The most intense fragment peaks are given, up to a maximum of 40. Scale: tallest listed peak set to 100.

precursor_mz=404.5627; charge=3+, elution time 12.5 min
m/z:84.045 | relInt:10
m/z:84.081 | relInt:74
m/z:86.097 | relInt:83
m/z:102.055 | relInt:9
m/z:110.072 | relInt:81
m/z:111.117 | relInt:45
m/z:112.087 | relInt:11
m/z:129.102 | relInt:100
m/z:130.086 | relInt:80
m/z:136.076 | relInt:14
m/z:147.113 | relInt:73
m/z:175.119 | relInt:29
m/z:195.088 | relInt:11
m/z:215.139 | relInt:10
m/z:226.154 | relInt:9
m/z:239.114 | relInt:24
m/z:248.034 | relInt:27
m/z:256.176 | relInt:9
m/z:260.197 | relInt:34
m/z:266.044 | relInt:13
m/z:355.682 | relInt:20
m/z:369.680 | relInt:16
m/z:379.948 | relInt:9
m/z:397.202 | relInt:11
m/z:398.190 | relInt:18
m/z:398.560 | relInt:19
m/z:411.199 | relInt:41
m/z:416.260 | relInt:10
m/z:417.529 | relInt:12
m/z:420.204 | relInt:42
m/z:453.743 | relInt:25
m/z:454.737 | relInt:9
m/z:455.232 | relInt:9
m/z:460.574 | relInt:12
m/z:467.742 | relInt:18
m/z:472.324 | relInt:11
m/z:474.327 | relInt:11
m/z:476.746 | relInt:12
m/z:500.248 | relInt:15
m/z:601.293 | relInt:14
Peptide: VRDETHTLIK (near certain, 99%)
Mods: none
Mass error: -0.6 ppm
Intensity explained: 73%
Cleavages seen: 7 of 9
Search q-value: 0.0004
Marked peaks: imm E-H2O = 84.045 | imm K-NH3 = 84.081 | imm L/I = 86.097 | imm E = 102.055 | imm H = 110.072 | imm R-NH3 = 112.087 | y1-H2O = 129.102 | y1-NH3 = 130.086 | y1 = 147.113 | internal TL = 215.139 | internal TH = 239.114 | b2 = 256.176 | y2 = 260.197 | b6(2+) = 369.680 | prec-H2O(3+) = 398.560 | b7-H2O(2+) = 411.199 | b7(2+) = 420.204 | b8-H2O(2+) = 467.742 | y4 = 474.327 | b8(2+) = 476.746 | b4 = 500.248 | b5 = 601.293

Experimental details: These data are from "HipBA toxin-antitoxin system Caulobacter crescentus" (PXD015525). The sample was obtained from Caulobacter vibrioides NA1000. Experimental condition: strain: NA1000; material: cells; genotype: wild type; time: exponential phase; medium: PYE; extract: SCX fraction, IMAC phosphopeptide enrichment. Protease used: trypsin. For these measurements the instrument was Q Exactive and fragmentation was done by HCD.